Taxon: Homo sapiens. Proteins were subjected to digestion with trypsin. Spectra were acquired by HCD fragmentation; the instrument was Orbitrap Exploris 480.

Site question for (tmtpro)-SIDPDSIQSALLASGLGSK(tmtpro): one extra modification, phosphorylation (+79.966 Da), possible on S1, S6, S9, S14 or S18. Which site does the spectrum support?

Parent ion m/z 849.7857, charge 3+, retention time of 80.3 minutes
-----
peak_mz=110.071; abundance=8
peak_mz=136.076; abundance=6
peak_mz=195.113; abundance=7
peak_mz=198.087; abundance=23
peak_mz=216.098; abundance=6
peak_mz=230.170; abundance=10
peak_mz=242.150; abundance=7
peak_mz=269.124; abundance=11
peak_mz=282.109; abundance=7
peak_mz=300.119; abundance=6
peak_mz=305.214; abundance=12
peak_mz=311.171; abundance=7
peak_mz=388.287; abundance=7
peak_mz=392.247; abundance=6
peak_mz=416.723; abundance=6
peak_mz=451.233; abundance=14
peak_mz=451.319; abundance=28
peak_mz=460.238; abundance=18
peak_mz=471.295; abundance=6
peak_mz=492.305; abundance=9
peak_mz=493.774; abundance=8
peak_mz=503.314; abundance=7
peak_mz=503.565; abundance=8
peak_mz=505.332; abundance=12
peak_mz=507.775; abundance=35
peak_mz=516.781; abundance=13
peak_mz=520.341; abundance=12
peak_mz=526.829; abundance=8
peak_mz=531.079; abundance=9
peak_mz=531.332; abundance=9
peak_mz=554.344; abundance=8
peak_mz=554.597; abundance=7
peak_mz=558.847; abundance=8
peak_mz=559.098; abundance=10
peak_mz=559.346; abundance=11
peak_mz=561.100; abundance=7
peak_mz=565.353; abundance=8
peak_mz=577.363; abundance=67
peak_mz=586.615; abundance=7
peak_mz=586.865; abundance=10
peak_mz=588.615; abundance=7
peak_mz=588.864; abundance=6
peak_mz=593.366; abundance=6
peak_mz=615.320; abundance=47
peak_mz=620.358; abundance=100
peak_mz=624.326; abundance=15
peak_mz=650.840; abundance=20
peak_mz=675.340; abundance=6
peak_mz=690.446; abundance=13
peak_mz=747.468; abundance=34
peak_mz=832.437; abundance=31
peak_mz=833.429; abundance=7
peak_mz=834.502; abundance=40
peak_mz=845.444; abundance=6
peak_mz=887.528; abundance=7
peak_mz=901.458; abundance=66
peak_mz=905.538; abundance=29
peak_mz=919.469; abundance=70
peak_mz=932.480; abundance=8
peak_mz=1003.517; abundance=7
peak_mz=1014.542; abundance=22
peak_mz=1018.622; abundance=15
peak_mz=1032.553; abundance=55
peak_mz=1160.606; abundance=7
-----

With the modification on S18 there is a fit to y3 at 675.340 and y5 at 845.444; with it on S14 there is not. A fit to y3 at 675.340, y6 at 932.480 and y7 at 1003.517 is obtained with S18 and not with S9. A fit to b6 at 919.469, y6 at 932.480 and b7 at 1032.553 is obtained with S18 and not with S6. The peptide is (tmtpro)-SIDPDSIQSALLASGLGS(ph)K(tmtpro); the site is S18.

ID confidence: 0.90
Peak annotations: 620.36 (b3); 919.47 (b6); 577.36 (y3-H3PO4); 901.46 (b6-H2O); 1032.55 (b7); 834.50 (y6-H3PO4); 747.47 (y5-H3PO4); 832.44 (b5); 905.54 (y7-H3PO4); 451.32 (y1); 198.09 (int(QS-H2O)); 1014.54 (b7-H2O); 1018.62 (y8-H3PO4); 690.45 (y4-H3PO4); 305.21 (whole tag); 505.33 (b2); 520.34 (y2-H3PO4); 932.48 (y6); 242.15 (int(IQ)); 282.11 (int(PDS-H2O)); 1003.52 (y7); 1160.61 (b8); 300.12 (int(PDS)); 392.25 (b1); 216.10 (int(QS)); 675.34 (y3); 845.44 (y5)